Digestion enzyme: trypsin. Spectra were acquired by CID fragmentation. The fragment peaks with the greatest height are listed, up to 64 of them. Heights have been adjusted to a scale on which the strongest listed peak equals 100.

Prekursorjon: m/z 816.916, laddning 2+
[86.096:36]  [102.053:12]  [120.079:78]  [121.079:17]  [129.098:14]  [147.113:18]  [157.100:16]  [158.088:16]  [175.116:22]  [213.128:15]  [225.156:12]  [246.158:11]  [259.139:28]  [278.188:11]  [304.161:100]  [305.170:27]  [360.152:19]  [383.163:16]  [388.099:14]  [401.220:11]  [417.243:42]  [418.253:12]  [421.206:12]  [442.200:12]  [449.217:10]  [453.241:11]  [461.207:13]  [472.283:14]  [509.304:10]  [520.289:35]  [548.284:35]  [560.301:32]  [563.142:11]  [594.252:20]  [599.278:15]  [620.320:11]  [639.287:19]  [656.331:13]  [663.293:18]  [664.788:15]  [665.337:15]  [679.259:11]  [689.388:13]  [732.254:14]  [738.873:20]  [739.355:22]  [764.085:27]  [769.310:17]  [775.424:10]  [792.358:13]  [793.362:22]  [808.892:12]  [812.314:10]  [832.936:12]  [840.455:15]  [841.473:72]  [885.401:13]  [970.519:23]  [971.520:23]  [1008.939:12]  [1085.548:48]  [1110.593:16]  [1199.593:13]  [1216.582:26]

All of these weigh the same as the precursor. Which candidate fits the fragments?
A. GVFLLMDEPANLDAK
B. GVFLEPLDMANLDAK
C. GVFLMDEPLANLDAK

C.

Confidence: near certain, 99%
Annotated peaks: L/I immonium = 86.096, F immonium = 120.079, y1 = 147.113, b2 = 157.100, b3 = 304.161, b4 = 417.243, internal PLANL = 509.304, b5 = 548.284, y5 = 560.301, y12-H2O++ = 656.331, y12++ = 665.337, y13++ = 738.873, b7 = 792.358, y8 = 841.473, y9 = 970.519, y9 13C = 971.520, y10 = 1085.548, y11 = 1216.582